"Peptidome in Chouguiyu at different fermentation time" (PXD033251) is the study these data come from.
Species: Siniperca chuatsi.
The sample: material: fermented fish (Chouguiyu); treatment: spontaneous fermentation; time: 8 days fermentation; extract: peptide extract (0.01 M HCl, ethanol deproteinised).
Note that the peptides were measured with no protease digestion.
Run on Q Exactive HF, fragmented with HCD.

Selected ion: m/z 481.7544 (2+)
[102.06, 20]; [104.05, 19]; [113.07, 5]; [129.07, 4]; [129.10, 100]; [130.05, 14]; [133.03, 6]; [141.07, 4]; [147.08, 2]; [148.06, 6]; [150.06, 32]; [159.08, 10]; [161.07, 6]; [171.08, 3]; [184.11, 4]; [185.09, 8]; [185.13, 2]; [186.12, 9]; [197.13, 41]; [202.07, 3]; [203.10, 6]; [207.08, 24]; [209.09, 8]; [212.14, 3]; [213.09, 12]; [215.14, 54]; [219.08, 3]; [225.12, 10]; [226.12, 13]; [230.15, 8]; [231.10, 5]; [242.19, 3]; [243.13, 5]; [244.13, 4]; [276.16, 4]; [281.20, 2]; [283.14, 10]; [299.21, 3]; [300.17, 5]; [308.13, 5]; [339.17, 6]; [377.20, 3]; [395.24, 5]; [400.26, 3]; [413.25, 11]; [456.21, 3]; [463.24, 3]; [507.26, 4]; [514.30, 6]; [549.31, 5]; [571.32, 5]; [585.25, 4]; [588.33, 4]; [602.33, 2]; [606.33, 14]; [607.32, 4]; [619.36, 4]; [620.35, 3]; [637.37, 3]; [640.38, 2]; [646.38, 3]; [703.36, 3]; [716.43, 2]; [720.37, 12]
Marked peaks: 150.06 (y1+ +M), 207.08 (y2+ +G), 308.13 (y3+ +T), 549.31 (y5+ +KL), 606.33 (y6+ +G), 720.37 (y7+ +N), 243.13 (b2+ +EL), 225.12 (b2-H2O+), 339.17 (b3-H2O+), 637.37 (b6-H2O+), 102.06 (a1+), 215.14 (a2+), 299.21 (GKL internal), 300.17 (NGK internal), 400.26 (GKLT internal), 413.25 (LNGK internal), 104.05 (imm. M)
Rank 1: ELNGKLTGM [firm, 99%]
Molecular formula: C40H71N11O14S
Precursor neutral mass: 961.494 Da